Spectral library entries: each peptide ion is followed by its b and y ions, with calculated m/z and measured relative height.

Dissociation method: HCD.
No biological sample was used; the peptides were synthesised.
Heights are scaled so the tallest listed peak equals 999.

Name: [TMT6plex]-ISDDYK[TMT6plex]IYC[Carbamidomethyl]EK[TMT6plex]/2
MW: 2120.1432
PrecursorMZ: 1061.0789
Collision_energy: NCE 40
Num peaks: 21
343.25 440 b1
376.28 629 y1
430.29 110 b2
505.32 250 y2
545.31 569 b3
590.83 100 b6++
647.38 40 b7++
649.88 50 y6++
660.34 999 b4
665.35 370 y3
731.41 190 y7++
788.93 50 y8++
823.40 240 b5
828.41 490 y4
873.44 60 b10++
889.96 40 y10++
941.50 240 y5
1180.66 480 b6
1293.75 140 b7
1298.75 90 y6
1461.82 70 y7

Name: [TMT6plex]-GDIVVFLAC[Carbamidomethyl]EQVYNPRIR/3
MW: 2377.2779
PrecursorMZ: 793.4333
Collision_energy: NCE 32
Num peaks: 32
175.12 599 y1
271.18 230 y4++
287.19 60 b1
288.20 140 y2
328.20 60 y5++
402.22 509 b2
409.74 120 y6++
459.27 50 y7++
515.30 250 b3
523.30 649 y8++
541.36 190 y4
587.82 60 y9++
614.37 529 b4
655.40 110 y5
667.84 120 y10++
703.35 180 y11++
713.44 999 b5
759.90 80 y12++
818.46 220 y6
833.43 150 y13++
860.51 789 b6
882.96 120 y14++
917.53 110 y7
932.50 200 y15++
973.59 300 b7
989.04 380 y16++
1044.63 250 b8
1046.05 160 b16++
1046.55 290 y17++
1102.59 200 b17++
1333.70 80 b10
1334.66 90 y10

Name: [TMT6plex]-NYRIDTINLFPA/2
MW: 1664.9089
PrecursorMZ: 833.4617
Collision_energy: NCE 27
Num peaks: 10
187.11 280 y2
334.18 50 y3
610.34 70 b8++
666.88 300 b9++
740.41 999 b10++
788.94 30 b11++
891.49 30 b5
1219.66 10 b8
1332.75 40 b9
1479.82 120 b10

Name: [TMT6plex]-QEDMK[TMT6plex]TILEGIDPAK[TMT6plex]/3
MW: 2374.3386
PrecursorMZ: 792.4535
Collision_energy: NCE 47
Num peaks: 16
272.69 30 y3++
358.23 220 b1
376.28 749 y1
447.31 200 y2
487.27 140 b2
544.37 999 y3
545.80 170 b5++
596.33 170 b6++
602.30 629 b3
652.87 100 b7++
659.39 80 y4
709.41 50 b8++
733.34 110 b4
802.44 50 b10++
829.50 20 y6
1090.60 40 b5

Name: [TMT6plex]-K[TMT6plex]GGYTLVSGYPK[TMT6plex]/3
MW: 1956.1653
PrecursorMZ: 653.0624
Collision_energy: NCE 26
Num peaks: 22
237.17 110 y2++
294.22 10 b1++
318.70 30 y3++
376.28 50 y1
432.77 50 b4++
473.33 899 y2
483.29 200 b5++
539.84 569 b6++
589.37 999 b7++
632.89 599 b8++
636.39 110 y3
661.40 440 b9++
693.41 250 y4
742.93 629 b10++
780.45 440 y5
864.53 20 b4
879.51 110 y6
992.60 20 y7
1078.67 20 b6
1093.65 10 y8
1177.73 10 b7
1321.79 10 b9

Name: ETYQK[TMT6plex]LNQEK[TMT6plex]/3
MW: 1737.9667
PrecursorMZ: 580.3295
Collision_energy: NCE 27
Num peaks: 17
231.10 176 b2
374.21 176 y4++
376.28 881 y1
430.76 118 y5++
440.24 490 b5++
496.78 274 b6++
505.32 999 y2
553.81 255 b7++
609.38 685 y6++
617.84 411 b8++
633.38 960 y3
673.41 157 y7++
747.42 940 y4
754.95 215 y8++
860.50 313 y5
879.48 157 b5
992.56 157 b6

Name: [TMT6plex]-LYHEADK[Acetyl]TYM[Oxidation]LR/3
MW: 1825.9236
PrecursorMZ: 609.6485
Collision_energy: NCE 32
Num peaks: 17
175.12 230 y1
288.20 70 y2
322.19 659 b3++
343.25 140 b1
386.71 999 b4++
422.23 390 b5++
435.24 110 y3
479.75 410 b6++
506.32 709 b2
564.80 320 b7++
598.30 240 y4
643.38 460 b3
699.35 360 y5
869.45 150 y6
958.48 80 b6
984.48 200 y7
1055.52 190 y8

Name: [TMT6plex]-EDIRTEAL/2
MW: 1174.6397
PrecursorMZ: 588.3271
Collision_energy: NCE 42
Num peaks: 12
132.10 130 y1
203.14 100 y2
359.21 150 b1
372.22 100 b4++
422.74 20 b5++
474.24 999 b2
487.26 110 b6++
522.78 20 b7++
587.32 160 b3
589.33 460 y5
702.41 629 y6
817.44 70 y7

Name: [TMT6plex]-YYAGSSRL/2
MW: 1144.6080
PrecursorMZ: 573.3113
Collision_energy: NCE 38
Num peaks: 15
132.10 180 y1
288.20 80 y2
375.24 90 y3
377.20 40 y7++
393.23 929 b1
462.27 40 y4
507.76 999 b7++
519.29 230 y5
556.30 679 b2
590.33 340 y6
627.33 490 b3
684.36 589 b4
753.39 699 y7
771.39 500 b5
858.42 270 b6

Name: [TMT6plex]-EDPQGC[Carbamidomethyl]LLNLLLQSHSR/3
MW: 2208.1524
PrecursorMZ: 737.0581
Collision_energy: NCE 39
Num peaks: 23
175.12 130 y1
262.15 90 y2
359.21 80 b1
364.20 50 y6++
399.21 80 y3
420.74 50 y7++
474.24 999 b2
486.24 340 y4
571.29 100 b3
614.30 430 y5
699.35 420 b4
727.38 759 y6
756.37 490 b5
840.47 659 y7
916.40 799 b6
953.55 320 y8
1029.49 480 b7
1067.60 659 y9
1142.57 110 b8
1180.68 240 y10
1256.61 130 b9
1293.76 50 y11
1369.70 60 b10

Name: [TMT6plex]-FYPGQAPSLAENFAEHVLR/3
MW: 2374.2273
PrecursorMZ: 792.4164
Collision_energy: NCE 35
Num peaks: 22
175.12 170 y1
288.20 120 y2
362.71 30 y6++
377.24 260 b1
387.27 80 y3
524.33 270 y4
540.30 999 b2
593.30 40 y10++
653.37 150 y5
694.38 390 b4
724.41 300 y6
741.89 70 y13++
822.43 749 b5
871.48 220 y7
893.47 849 b6
985.52 370 y8
1077.56 120 b8
1114.56 380 y9
1185.60 440 y10
1298.69 110 y11
1385.72 120 y12
1482.77 230 y13

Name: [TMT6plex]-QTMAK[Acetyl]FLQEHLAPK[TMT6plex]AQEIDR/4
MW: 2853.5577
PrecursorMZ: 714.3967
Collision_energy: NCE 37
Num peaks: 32
120.08 639 Imm-F
175.12 649 y1
358.23 80 b1
403.23 110 y3
416.23 360 b5++
459.28 180 b2
489.77 80 b6++
502.96 80 y11+++
546.31 90 b7++
590.32 250 b3
593.34 819 y8++
626.35 60 y14+++
628.86 999 y9++
661.35 509 b4
674.86 80 b9++
675.38 150 y15+++
685.40 639 y10++
731.37 80 y6
743.39 110 b10++
753.93 729 y11++
818.45 539 y12++
831.46 999 b5
835.45 70 b12++
882.48 210 y13++
883.98 120 b13++
939.03 160 y14++
978.53 500 b6
1012.56 150 y15++
1091.61 200 b7
1098.12 100 b15++
1185.68 180 y8
1256.72 140 y9

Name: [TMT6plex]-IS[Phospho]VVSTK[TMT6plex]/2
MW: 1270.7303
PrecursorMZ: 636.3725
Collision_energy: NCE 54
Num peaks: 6
343.25 999 b1
376.28 789 y1
477.32 290 y2
564.36 440 y3
663.42 150 y4
762.49 20 y5

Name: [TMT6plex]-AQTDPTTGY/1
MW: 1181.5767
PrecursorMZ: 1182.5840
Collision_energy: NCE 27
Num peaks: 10
301.21 30 b1
429.27 70 b2
530.31 60 b3
538.25 40 y5
645.34 999 b4
742.39 10 b5
843.44 60 b6
882.38 10 y8
944.49 70 b7
1001.51 50 b8